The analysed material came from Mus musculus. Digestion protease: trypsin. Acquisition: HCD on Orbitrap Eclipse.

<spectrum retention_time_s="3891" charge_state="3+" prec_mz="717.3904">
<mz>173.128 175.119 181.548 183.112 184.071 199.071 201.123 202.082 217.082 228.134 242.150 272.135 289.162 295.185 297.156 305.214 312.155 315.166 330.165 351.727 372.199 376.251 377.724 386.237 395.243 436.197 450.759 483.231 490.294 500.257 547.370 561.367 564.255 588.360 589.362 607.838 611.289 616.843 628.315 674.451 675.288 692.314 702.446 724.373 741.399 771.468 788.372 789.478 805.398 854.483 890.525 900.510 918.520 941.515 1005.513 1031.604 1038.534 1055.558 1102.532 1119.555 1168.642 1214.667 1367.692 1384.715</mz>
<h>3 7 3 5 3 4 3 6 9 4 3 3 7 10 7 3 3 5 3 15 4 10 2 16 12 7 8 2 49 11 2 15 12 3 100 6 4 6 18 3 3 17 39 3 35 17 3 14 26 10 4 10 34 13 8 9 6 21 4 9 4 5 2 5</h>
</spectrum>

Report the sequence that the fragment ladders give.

Precursor m/z 717.3904 at 3+ works out to 2149.149 Da neutral mass.

y ladder as read from the C-terminus, with water plus a proton (19.018) as the base:
y1 175.119: +156.101 = R
y2 289.162: +114.043 = N
y3 436.197: +147.035 = M(+15.99)
y4 564.255: +128.058 = Q
y5 692.314: +128.059 = Q
y6 805.398: +113.084 = L/I
y8 1005.513: +200.115 = possibly L/I + S, or T + V
y9 1119.555: +114.042 = N
Gap between the last y ion and the whole peptide (MH+): 1030.60 = a gap of unknown composition

b series read N-terminus first; origin at a proton (1.007):
b1 376.251: +375.244 = A with the terminal +304.21
b2 490.294: +114.043 = N
b3 589.362: +99.068 = V
b4 702.446: +113.084 = L/I
b5 789.478: +87.032 = S
b6 918.520: +129.042 = E
b7 1031.604: +113.084 = L/I

Together the steps give [TMTpro]-ANVLSELN[200.115]LQQM[Oxidation]NR, with each open stretch written as its mass. Each L may be isoleucine.

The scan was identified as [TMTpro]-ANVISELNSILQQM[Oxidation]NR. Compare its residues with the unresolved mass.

Gap 200.115 -> SI (200.116)
The peptide's calculated mass is 2149.149 Da.

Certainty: very strong
Fragment matches: 589.362 -> b3, 490.294 -> b2, 702.446 -> b4, 741.399 -> y6-64, 918.520 -> b6, 805.398 -> y6, 1055.558 -> y9-64, 628.315 -> y5-64, 771.468 -> b5-18, 692.314 -> y5, 561.367 -> a3, 789.478 -> b5, 941.515 -> y8-64, 564.255 -> y4, 500.257 -> y4-64, 854.483 -> y7-64, 900.510 -> b6-18, 376.251 -> b1, 217.082 -> int(SE), 1119.555 -> y9, 1031.604 -> b7, 1005.513 -> y8, 297.156 -> int(LNS-18), 436.197 -> y3, 289.162 -> y2, 175.119 -> y1, 202.082 -> int(NS), 315.166 -> int(LNS), 1214.667 -> b9-18, 183.112 -> int(IS-18), 1384.715 -> y12-64, 199.071 -> int(SE-18), 890.525 -> a6, 372.199 -> y3-64, 1168.642 -> y10-64, 228.134 -> int(LN), 1102.532 -> y9-17, 330.165 -> int(ISE), 674.451 -> a4, 242.150 -> int(LQ), 272.135 -> y2-17, 201.123 -> int(IS), 788.372 -> y6-17, 675.288 -> y5-17, 173.128 -> int(IS-28), 305.214 -> cleaved tag, 184.071 -> int(NS-18), 312.155 -> int(ISE-18)